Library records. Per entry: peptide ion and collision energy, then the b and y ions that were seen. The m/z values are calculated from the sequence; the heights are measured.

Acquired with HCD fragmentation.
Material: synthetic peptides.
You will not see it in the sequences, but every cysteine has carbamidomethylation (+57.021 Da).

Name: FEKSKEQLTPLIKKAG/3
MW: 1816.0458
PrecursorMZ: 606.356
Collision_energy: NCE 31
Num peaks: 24
147.076 78 y2
275.171 255 y3
277.118 353 b2
363.747 705 y7++
403.266 176 y4
414.271 157 y8++
439.224 78 b7++
492.245 78 b4
495.766 137 b8++
516.350 157 y5
546.290 470 b9++
594.817 59 b10++
629.434 59 y6
651.359 78 b11++
706.927 157 y13++
707.901 78 b12++
726.487 999 y7
770.975 353 y14++
827.535 176 y8
835.996 78 b14++
877.441 59 b7
940.619 39 y9
990.525 78 b8
1091.573 176 b9

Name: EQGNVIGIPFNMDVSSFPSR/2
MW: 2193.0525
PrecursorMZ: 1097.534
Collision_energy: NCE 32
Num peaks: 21
258.108 10 b2
359.204 70 y3
429.173 20 b4
506.272 20 y4
528.241 40 b5
641.325 20 b6
680.336 60 y6
692.322 10 y12++
698.347 40 b7
779.405 110 y7
811.431 40 b8
894.432 30 y8
1025.472 30 y9
1139.515 30 y10
1286.583 20 y11
1383.636 999 y12
1496.720 50 y13
1553.742 320 y14
1666.826 130 y15
1765.894 20 y16
1936.959 10 y18

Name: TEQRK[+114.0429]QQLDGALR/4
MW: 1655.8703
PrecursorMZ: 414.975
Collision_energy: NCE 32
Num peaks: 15
175.119 350 y1
231.098 180 b2
288.203 450 y2
359.156 10 b3
359.240 130 y3
379.201 20 b5++
386.719 20 y7++
416.262 999 y4
443.230 70 b6++
450.749 30 y8++
507.260 50 b7++
531.289 769 y5
644.373 120 y6
772.431 30 y7
885.454 20 b6

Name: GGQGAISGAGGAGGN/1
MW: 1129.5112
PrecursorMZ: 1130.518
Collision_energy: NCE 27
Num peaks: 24
243.109 50 b3
247.104 40 y3
300.130 60 b4
318.141 60 y4
371.167 230 b5
375.162 100 y5
432.184 240 y6
484.251 130 b6
503.221 180 y7
560.242 529 y8
571.283 130 b7
628.305 100 b8
647.274 999 y9
699.342 330 b9
756.363 150 b10
760.358 240 y10
813.385 150 b11
831.396 50 y11
884.422 280 b12
888.417 120 y12
941.444 100 b13
998.465 140 b14
1016.476 50 y13
1073.497 10 y14

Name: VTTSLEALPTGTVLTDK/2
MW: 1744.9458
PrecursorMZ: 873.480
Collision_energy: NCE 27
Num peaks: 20
201.123 30 b2
262.140 20 y2
363.187 40 y3
389.203 20 b4
466.258 40 y9++
476.271 50 y4
502.287 10 b5
575.340 20 y5
631.330 20 b6
702.367 80 b7
733.409 30 y7
815.451 60 b8
834.457 20 y8
931.509 999 y9
1044.594 210 y10
1115.631 230 y11
1244.673 240 y12
1357.757 50 y13
1444.789 40 y14
1545.837 20 y15

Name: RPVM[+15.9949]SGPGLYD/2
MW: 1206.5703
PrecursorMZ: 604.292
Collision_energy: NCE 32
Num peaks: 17
134.045 40 y1
254.161 40 b2
297.108 779 y2
322.663 70 b6++
353.230 60 b3
371.189 70 b7++
399.700 320 b8++
410.192 10 y3
456.242 250 b9++
500.265 60 b4
537.774 40 b10++
564.266 60 y5
587.297 40 b5
644.318 200 b6
798.393 589 b8
911.477 999 b9
1074.540 20 b10

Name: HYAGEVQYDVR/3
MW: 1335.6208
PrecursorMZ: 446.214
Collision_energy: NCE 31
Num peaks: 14
175.119 150 y1
274.187 999 y2
276.642 20 y4++
279.619 10 b5++
301.130 320 b2
372.167 70 b3
389.214 180 y3
429.188 160 b4
552.278 380 y4
558.231 719 b5
657.299 160 b6
680.336 230 y5
779.405 10 y6
785.358 30 b7